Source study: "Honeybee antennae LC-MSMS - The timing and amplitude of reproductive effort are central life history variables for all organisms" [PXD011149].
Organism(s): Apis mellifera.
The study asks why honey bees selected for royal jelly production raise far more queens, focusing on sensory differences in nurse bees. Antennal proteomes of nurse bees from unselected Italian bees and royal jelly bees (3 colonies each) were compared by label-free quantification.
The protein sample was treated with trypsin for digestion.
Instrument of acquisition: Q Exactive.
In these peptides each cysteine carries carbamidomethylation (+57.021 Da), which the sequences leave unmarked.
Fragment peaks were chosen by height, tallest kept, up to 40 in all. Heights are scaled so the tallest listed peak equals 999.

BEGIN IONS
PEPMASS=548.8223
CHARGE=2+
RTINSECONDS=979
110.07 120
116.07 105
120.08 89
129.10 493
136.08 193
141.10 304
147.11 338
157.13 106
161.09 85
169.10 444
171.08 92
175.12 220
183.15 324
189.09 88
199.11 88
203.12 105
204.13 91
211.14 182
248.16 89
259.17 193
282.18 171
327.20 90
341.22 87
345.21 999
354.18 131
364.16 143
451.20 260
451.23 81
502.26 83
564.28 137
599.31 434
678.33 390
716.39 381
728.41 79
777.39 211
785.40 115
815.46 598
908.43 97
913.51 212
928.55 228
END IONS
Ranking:
#1 APIVGNTVPTK | near certain
Modified residues: none
Molecular formula: C49H85N13O15
Mass error: +1.1 ppm
Matched intensity: 54%
Bonds covered: 6 of 10
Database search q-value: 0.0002
Organism: Apis mellifera
Neutral mass: 1095.630 Da
Explained peaks: 147.11 y1; 248.16 y2; 345.21 y3; 716.39 y7; 815.46 y8; 928.55 y9; 169.10 b2; 282.18 b3; 129.10 y1-H2O; 327.20 y3-H2O; 141.10 a2; 183.15 int PI-CO; 199.11 int PT; 211.14 int PI